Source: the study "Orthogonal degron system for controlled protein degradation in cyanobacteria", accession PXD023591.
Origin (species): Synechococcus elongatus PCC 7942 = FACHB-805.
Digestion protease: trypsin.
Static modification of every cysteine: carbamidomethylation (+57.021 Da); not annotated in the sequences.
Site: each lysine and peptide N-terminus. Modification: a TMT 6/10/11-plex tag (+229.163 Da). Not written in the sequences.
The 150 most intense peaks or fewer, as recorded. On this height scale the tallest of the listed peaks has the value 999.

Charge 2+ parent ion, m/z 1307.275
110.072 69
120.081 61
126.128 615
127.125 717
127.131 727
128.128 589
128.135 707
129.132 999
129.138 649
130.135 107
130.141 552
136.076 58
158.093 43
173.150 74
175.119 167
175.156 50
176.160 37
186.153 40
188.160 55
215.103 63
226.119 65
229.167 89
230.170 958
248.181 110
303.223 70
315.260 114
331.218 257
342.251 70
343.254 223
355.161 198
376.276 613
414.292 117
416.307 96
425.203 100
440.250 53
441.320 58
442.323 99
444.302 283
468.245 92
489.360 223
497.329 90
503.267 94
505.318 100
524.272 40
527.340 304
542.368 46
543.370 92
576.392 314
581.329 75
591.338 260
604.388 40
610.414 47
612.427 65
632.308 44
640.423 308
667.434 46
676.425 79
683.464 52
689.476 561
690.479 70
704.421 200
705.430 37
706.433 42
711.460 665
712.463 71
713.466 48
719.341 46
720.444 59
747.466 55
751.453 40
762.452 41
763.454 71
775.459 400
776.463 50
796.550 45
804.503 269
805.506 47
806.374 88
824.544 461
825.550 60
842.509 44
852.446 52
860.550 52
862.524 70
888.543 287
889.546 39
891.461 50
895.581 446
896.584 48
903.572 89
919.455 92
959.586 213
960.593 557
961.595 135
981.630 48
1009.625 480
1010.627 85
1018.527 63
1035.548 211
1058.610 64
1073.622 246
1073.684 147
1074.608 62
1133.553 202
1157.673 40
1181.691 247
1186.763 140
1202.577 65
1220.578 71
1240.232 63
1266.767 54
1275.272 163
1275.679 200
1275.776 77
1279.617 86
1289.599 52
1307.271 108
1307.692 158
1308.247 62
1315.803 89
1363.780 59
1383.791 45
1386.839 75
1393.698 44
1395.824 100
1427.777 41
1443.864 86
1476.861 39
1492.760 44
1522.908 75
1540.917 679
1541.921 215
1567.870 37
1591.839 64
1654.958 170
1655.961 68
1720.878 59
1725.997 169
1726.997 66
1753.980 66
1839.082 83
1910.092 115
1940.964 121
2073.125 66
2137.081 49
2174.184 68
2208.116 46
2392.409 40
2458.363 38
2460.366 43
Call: TLM[Oxidation]LALANPGAEIIGVDLSLK - confident, 99%
Modified residues: oxidation on M3
Calculated mass: 2612.5229 Da
Share of listed intensity explained: 75%
Bonds covered: 20 of 20
Residues whose order the peaks leave open: none
Labelled peaks: 126.128 [reporter ion]; 127.125 [reporter ion]; 127.131 [reporter ion]; 128.128 [reporter ion]; 128.135 [reporter ion]; 129.132 [reporter ion]; 129.138 [reporter ion]; 130.135 [reporter ion]; 130.141 [reporter ion]; 215.103 [internal VD]; 226.119 [internal PGA]; 230.170 [intact tag]; 303.223 [a1]; 331.218 [b1]; 355.161 [internal PGAE]; 376.276 [y1]; 416.307 [a2]; 444.302 [b2]; 468.245 [internal PGAEI]; 489.360 [y2]; 527.340 [b3-64]; 576.392 [y3]; 581.329 [internal PGAEII]; 591.338 [b3]; 640.423 [b4-64]; 676.425 [a4]; 689.476 [y4]; 690.479 [y4+i]; 704.421 [b4]; 705.430 [b4+i]; 711.460 [b5-64]; 712.463 [b5-64+i]; 747.466 [a5]; 762.452 [y13-17^2]; 775.459 [b5]; 776.463 [b5+i]; 804.503 [y5]; 805.506 [y5+i]; 824.544 [b6-64]; 825.550 [b6-64+i]; 860.550 [a6]; 888.543 [b6]; 889.546 [b6+i]; 895.581 [b7-64]; 896.584 [b7-64+i]; 903.572 [y6]; 959.586 [b7]; 960.593 [y7]; 1009.625 [b8-64]; 1010.627 [b8-64+i]; 1073.622 [b8]; 1073.684 [y8]; 1186.763 [y9]; 1275.272 [parent-64^2]; 1275.776 [parent-64^2+i]; 1307.271 [parent^2]; 1315.803 [y10]; 1363.780 [b12-64]; 1386.839 [y11]; 1427.777 [b12]; 1443.864 [y12]; 1476.861 [b13-64]; 1522.908 [y13-18]; 1540.917 [y13]; 1541.921 [y13+i]; 1654.958 [y14]; 1655.961 [y14+i]; 1725.997 [y15]; 1726.997 [y15+i]; 1839.082 [y16]
Further peaks fit a co-eluting peptide: LVTYGVVSGDITPIEEIGIVGVR, charge 2, m/z 1308.25; its peaks: 175.119 [y1]; 442.323 [b2]; 543.370 [b3]; 706.433 [b4]; 713.466 [y7]; 763.454 [b5]; 842.509 [y8]; 862.524 [b6]; 961.595 [b7]; 1181.691 [y11]; 1395.824 [y13]; 1567.870 [y15]; 1753.980 [y17]; 2073.125 [b18]; 2174.184 [y21]